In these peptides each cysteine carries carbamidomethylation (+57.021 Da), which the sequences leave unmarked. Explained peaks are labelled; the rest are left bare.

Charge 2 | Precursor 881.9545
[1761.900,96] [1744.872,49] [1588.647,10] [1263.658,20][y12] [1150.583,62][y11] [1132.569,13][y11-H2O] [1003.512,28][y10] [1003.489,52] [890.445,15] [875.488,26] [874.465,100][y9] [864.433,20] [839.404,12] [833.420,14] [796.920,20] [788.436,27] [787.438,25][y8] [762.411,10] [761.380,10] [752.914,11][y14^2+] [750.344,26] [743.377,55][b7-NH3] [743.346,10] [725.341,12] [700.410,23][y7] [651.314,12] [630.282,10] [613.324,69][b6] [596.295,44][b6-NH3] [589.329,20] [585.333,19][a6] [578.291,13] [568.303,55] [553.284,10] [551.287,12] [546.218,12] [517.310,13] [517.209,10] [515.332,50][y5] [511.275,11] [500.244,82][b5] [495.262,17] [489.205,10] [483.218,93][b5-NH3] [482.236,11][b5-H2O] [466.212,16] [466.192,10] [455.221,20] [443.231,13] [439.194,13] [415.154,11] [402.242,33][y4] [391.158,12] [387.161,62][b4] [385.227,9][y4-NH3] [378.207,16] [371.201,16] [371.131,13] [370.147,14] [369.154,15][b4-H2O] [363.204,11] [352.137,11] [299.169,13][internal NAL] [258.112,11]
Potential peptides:
#1 GNSQLIFESSNALGLGR	0.99
Mods: none
Calculated monoisotopic mass: 1761.9010 Da
Precursor mass error: -3.7 ppm
Share of listed intensity explained: 51%
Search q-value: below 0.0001
Protein match: Ice-binding protein C-terminal domain-containing protein (Amuc_0688, B2UPZ0)
Location: 107-123
Taxon: Akkermansia muciniphila
Observed mass: 1761.894 Da

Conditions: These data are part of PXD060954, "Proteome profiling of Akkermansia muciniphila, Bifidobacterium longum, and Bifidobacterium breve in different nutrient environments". Sample source (organism): Akkermansia muciniphila ATCC BAA-835. Experimental condition: strain: ATCC BAA-835; treatment: monoculture; medium: BHI base medium; material: cell pellet; time: 24 h. The digest was prepared with trypsin. Mass spectrometer: timsTOF Pro.